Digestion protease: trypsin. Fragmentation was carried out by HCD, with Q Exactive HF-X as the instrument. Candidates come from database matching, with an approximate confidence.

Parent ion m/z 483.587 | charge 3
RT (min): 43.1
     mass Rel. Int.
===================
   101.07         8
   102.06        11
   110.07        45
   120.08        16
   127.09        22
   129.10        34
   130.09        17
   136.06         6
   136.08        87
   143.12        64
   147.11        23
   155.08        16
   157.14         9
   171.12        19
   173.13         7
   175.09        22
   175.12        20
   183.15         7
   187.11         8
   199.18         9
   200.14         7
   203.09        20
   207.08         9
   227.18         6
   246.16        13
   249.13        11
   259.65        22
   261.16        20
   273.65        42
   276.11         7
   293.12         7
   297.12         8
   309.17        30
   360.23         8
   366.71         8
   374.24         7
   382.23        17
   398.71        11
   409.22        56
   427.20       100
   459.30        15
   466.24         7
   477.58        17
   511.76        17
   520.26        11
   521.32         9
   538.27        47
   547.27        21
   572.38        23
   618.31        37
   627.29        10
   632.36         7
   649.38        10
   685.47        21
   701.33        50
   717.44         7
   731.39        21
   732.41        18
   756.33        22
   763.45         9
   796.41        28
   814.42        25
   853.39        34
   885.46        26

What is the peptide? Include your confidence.
QANLHALYEYAR
Reliability: firm
Close rivals: none

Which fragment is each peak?
a1 101.07, E immonium 102.06, H immonium 110.07, Y immonium 136.08, y1 175.12, y2 246.16, b5-H2O++ 273.65, int(YE) 293.12, b3-NH3 297.12, b6-H2O++ 309.17, y6-H2O++ 398.71, y3 409.22, parent-H2O+++ 477.58, y8++ 511.76, y4-H2O 520.26, y4 538.27, b5-NH3 547.27, b6-NH3 618.31, y5 701.33, b7-NH3 731.39, y6-H2O 796.41, y6 814.42, y7 885.46